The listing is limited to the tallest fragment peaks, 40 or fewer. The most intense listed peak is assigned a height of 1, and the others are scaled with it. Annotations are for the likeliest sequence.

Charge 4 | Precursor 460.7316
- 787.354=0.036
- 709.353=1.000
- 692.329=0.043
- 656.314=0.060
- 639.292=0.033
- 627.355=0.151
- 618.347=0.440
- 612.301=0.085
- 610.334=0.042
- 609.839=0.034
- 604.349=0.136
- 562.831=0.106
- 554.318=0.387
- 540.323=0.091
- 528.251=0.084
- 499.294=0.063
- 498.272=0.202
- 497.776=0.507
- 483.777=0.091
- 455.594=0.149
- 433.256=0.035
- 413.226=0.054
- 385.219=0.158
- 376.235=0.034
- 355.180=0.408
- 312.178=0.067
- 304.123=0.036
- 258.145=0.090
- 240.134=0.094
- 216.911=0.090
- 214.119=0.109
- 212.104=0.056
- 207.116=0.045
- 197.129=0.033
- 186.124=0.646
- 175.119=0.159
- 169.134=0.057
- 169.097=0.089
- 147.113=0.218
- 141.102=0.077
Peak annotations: 175.12 (y1 +R); 312.18 (y2 +H); 413.23 (y3 +T); 207.12 (y3(2+)); 528.25 (y4 +D); 656.31 (y5 +Q); 787.35 (y6 +M); 212.10 (b2 +NP); 639.29 (y5-NH3)
Match: NPVHNGHALLMQDTHR - 0.90
Modified residues: none; Molecular formula: C77H122N28O23S; Calculated monoisotopic mass: 1838.8958 Da; Intensity explained: 9%; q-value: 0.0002; Protein's organism: Bos taurus; Observed mass: 1838.897 Da; Stretches of unproven order: N1-P2, V3-L10

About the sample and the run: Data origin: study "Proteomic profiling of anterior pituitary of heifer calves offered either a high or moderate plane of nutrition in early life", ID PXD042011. Sampled organism(s): Bos taurus. Sample conditions: material: anterior pituitary; time: 21 weeks of age. Proteolysis: trypsin. Instrument: Q Exactive HF (fragmentation by HCD).